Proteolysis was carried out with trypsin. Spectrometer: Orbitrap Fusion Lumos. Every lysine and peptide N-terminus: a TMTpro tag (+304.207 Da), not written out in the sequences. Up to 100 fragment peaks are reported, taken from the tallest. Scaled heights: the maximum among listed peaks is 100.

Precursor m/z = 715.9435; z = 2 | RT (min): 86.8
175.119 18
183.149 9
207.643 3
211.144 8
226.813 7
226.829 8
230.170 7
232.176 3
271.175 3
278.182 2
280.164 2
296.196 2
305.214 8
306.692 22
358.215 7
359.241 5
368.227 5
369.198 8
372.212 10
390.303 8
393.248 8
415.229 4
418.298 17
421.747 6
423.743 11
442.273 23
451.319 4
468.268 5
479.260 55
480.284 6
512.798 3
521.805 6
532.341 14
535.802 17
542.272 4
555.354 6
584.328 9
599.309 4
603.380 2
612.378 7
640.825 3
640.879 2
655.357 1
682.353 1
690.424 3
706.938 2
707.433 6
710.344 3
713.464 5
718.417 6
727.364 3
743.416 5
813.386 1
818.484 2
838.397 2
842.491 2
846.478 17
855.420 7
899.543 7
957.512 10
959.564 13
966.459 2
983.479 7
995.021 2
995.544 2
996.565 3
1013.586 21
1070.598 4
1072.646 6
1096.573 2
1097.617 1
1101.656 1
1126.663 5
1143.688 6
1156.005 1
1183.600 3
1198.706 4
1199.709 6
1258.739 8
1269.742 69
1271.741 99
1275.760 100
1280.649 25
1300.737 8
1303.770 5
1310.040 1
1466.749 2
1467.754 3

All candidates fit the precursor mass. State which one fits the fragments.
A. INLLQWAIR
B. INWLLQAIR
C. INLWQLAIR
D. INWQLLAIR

Option D, INWQLLAIR.

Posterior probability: 0.99
Interpreted peaks: y(1) 175.119; y(3) 359.241; y(6) 713.464; y(7) 899.543; y(8) 1013.586; b(1) 418.298; b(2) 532.341; b(3) 718.417; b(4) 846.478; b(5) 959.564; b(6) 1072.646; b(7) 1143.688; y(2)-NH3 271.175; y(8)-NH3 996.565; b(7)-NH3 1126.663; a(1) 390.303; a(3) 690.424; a(4) 818.484; parent-H2O²⁺ 706.938; parent-NH3²⁺ 707.433; whole tag 305.214
Likely also present: HIGMVDLPLLSVPSLQQQMVGHR [z=4] - y(3) 369.198; y(4) 468.268; b(2) 555.354; y(5) 599.309; b(3) 612.378; y(6) 727.364; b(4) 743.416; b(5) 842.491; y(7) 855.420; b(6) 957.512; y(8) 983.479; b(7) 1070.598; y(9) 1096.573; y(10) 1183.600; y(11) 1280.649; y(13) 1466.749